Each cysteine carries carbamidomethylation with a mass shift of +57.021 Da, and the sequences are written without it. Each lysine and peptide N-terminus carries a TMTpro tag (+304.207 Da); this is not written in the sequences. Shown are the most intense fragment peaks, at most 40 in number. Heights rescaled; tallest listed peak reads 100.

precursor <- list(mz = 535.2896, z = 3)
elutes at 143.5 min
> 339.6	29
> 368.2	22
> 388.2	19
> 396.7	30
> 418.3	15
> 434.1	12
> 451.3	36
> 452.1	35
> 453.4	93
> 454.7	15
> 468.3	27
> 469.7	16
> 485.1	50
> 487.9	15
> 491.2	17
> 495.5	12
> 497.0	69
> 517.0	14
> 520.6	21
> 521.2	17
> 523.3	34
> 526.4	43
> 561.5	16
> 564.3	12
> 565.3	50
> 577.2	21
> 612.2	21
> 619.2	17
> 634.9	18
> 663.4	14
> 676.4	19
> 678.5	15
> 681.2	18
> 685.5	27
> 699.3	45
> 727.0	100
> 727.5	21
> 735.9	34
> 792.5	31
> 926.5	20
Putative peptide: LFIGGLSFETTD
Assignment confidence: 0.99
PTMs: only the fixed ones
Formula: C68[13C]7H115N13[15N]2O23
Intensity explained: 52%
Cleavages seen: 9 of 11
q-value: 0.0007
Observed mass: 1602.847 Da
Peptide ends: one end was not made by the enzyme
Stretches of unproven order: F8-E9
Assigned peaks: 418.3 = b1 | 453.4 = b6^2 | 487.9 = b7-H2O^2 | 497.0 = b7^2 | 561.5 = b8-H2O^2 | 565.3 = b2 | 612.2 = y5 | 634.9 = b9^2 | 676.4 = b10-H2O^2 | 678.5 = b3 | 685.5 = b10^2 | 699.3 = y6 | 727.0 = b11-H2O^2 | 735.9 = b11^2 | 792.5 = b5 | 926.5 = y9

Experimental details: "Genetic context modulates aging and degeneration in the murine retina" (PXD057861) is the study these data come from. Species sampled: Mus musculus. Sample conditions: material: retina; mixed conditions: nine mouse strains at 4, 12 and 18 months, both sexes, plus pooled carrier channel. Proteins were subjected to digestion with trypsin. The instrument was Orbitrap Eclipse, and the fragmentation method was CID. Fragment masses are of low resolution, good to about 0.5 m/z.